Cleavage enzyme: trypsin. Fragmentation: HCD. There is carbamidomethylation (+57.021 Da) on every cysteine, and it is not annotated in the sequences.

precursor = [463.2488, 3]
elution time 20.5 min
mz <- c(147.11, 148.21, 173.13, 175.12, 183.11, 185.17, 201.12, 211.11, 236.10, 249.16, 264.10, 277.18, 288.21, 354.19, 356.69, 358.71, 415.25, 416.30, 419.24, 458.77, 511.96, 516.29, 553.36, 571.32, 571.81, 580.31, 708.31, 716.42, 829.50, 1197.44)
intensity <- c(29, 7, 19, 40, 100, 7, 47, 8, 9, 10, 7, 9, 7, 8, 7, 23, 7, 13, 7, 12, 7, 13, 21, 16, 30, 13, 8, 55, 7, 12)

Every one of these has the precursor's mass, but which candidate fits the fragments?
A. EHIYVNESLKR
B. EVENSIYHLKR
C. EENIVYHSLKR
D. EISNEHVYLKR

B

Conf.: 0.99
Assigned peaks: y1 at 175.12, a2 at 201.12, b2-H2O at 211.11, y4^2 at 277.18, y5^2 at 358.71, y6^2 at 415.25, y3 at 416.30, y7^2 at 458.77, y4 at 553.36, y9-H2O^2 at 571.32, y9-NH3^2 at 571.81, y9^2 at 580.31, y5 at 716.42, y6 at 829.50